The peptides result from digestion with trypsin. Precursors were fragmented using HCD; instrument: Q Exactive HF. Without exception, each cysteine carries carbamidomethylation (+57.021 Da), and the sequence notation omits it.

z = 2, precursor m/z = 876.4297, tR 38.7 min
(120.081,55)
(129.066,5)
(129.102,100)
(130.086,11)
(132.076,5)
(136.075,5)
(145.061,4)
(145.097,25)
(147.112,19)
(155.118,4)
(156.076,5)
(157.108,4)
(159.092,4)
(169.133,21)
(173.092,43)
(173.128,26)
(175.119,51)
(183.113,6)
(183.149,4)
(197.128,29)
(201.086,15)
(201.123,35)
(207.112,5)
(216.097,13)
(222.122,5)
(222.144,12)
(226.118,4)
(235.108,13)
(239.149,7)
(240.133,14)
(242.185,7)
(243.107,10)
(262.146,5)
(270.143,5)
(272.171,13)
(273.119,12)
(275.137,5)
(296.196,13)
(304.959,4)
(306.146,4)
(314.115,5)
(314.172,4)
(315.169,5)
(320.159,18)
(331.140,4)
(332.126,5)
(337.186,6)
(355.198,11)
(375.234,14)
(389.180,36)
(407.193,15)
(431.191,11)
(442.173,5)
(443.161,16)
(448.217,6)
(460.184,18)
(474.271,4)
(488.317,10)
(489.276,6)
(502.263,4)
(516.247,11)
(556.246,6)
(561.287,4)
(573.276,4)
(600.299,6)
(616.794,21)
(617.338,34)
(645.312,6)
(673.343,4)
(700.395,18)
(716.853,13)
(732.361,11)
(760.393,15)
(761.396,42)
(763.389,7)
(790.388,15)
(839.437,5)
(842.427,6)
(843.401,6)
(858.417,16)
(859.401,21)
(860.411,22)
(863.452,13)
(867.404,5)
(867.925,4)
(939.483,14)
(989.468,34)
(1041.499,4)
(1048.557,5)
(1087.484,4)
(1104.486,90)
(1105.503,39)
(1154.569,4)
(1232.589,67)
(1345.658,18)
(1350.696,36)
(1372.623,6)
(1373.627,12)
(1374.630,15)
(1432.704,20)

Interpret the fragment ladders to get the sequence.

The neutral mass of the precursor (m/z 876.4297, 2+) is 1750.845 Da.

From a start of water plus a proton (19.018), the y ions read from the C-terminal end:
y1 175.119: +156.101 = R
y3 375.234: +200.115 = maybe L/I + S, or T + V; order not shown
y4 489.276: +114.042 = N
y5 617.338: +128.062 = Q
y6 732.361: +115.023 = D
y7 860.411: +128.050 = Q
y8 989.468: +129.057 = E
y9 1104.486: +115.018 = D
y10 1232.589: +128.103 = K
y11 1345.658: +113.069 = L/I
y12 1432.704: +87.046 = S
Last y ion to MH+: 319.15 = maybe R + Y; order not shown

b series, read from the N-terminus, beginning at a proton (1.007):
b2 173.092: +172.085 = maybe A + T; order not shown
b3 320.159: +147.067 = F
b4 407.193: +87.034 = S
b ion 763.389: +356.196 = an unread stretch

These singly charged ions give only part of the sequence: [gap 172.085]FSLKDEQDQN[gap 200.115]R. Leu and Ile weigh the same, so both are written L.

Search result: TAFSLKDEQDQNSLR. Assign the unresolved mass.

172.085: TA, 172.085 by calculation
200.115: SL, 200.116 by calculation
The whole peptide comes to 1750.849 Da, against 1750.845 measured.

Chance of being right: 0.99
Marked peaks: 120.081 [immonium F], 145.097 [a(2)], 157.108 [y(1)-H2O], 173.092 [b(2)], 173.128 [internal SL-CO], 175.119 [y(1)], 183.113 [internal SL-H2O], 201.123 [internal SL], 207.112 [internal FS-CO], 235.108 [internal FS], 242.185 [internal LK], 243.107 [internal QN], 306.146 [internal AFS], 320.159 [b(3)], 375.234 [y(3)], 389.180 [b(4)-H2O], 407.193 [b(4)], 489.276 [y(4)], 502.263 [b(5)-H2O], 600.299 [y(5)-NH3], 616.794 [y(10)++], 617.338 [y(5)], 673.343 [y(11)++], 716.853 [y(12)++], 732.361 [y(6)], 763.389 [b(7)], 790.388 [y(13)++], 843.401 [y(7)-NH3], 860.411 [y(7)], 867.925 [p-NH3++], 989.468 [y(8)], 1104.486 [y(9)], 1232.589 [y(10)], 1345.658 [y(11)], 1432.704 [y(12)]